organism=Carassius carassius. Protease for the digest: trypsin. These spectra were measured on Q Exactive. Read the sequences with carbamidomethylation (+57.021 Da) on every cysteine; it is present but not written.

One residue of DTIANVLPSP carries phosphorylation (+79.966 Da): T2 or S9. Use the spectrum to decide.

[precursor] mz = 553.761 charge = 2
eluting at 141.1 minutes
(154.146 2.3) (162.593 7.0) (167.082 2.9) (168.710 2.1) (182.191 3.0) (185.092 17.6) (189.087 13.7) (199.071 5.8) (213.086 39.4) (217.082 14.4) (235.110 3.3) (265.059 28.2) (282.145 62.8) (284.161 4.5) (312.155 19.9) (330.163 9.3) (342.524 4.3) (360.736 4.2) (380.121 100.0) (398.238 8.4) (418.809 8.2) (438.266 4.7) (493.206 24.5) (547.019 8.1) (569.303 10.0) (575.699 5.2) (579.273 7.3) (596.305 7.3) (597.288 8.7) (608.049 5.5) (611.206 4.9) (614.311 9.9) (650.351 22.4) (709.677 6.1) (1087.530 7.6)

Position of the modification: S9. Written out: DTIANVLPS[Phospho]P. b2 at 217.082, y3 at 380.121 and y4 at 493.206 will fit S9 but will not fit T2.

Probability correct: 0.99
Fragment annotation: y3 +PS[Phospho]P at 380.12, y4 +L at 493.21, b2 +DT at 217.08, b3 +I at 330.16, b6 +ANV at 614.31, y2-H3PO4 at 185.09, y2-H2O at 265.06, y3-H3PO4 at 282.15, b2-H2O at 199.07, b3-H2O at 312.16, b6-H2O at 596.31, b6-NH3 at 597.29, a2 at 189.09, internal IANV at 398.24